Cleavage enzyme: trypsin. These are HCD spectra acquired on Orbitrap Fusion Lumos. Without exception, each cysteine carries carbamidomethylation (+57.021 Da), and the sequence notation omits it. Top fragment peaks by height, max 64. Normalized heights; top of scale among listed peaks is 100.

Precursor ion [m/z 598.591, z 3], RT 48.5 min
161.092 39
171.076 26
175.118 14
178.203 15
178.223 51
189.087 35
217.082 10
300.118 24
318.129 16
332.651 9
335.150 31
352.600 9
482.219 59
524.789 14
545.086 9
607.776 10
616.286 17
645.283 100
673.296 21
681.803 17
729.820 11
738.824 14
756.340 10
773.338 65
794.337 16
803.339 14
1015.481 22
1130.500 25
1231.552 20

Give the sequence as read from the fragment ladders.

Precursor m/z 598.591, charge 3+, neutral mass 1792.751 Da.

Reading the y ions from the C-terminus, with water plus a proton (19.018) as the start:
y1 175.118: +156.100 = R
y2 335.150: +160.032 = C(+57.02)
y3 482.219: +147.069 = F
y4 645.283: +163.064 = Y
y5 773.338: +128.055 = Q
y(n) 1015.481: +242.143 = perhaps E + L/I, or K + N (order unknown)
y(n) 1130.500: +115.019 = D
y(n) 1231.552: +101.052 = T
Delta (MH+ - last y): 562.21 = a gap (residues unknown)

For the b series, read from the N-terminus and start from a proton (1.007):
b2 189.087: +188.080 = perhaps G + M, or S + T (order unknown)
b3 318.129: +129.042 = E

The complement of y 1231.552 lies 245.08 from b 318.129: perhaps M + N (order unknown)

Partial sequence: {188.080}E{245.08}TD{242.143}QYFCR.

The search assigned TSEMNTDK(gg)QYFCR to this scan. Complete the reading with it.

188.080 Da is TS, whose residues add up to 188.080.
245.08 Da is MN, whose residues add up to 245.083.
242.143 Da is K(gg), whose residues add up to 242.138.
Total: 1792.751 Da calculated, 1792.751 Da from the precursor.

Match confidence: near certain
Peak annotations:
y4: 645.283
y5: 773.338
y3: 482.219
a2: 161.092
b2: 189.087
y2: 335.150
b2-H2O: 171.076
y7: 1130.500
b3-H2O: 300.118
y6: 1015.481
y9²⁺: 673.296
y8: 1231.552
y8²⁺: 616.286
y11-H2O²⁺: 794.337
b3: 318.129
y10²⁺: 738.824
y11²⁺: 803.339
y1: 175.118
y10-H2O²⁺: 729.820
y8-NH3²⁺: 607.776
int SE: 217.082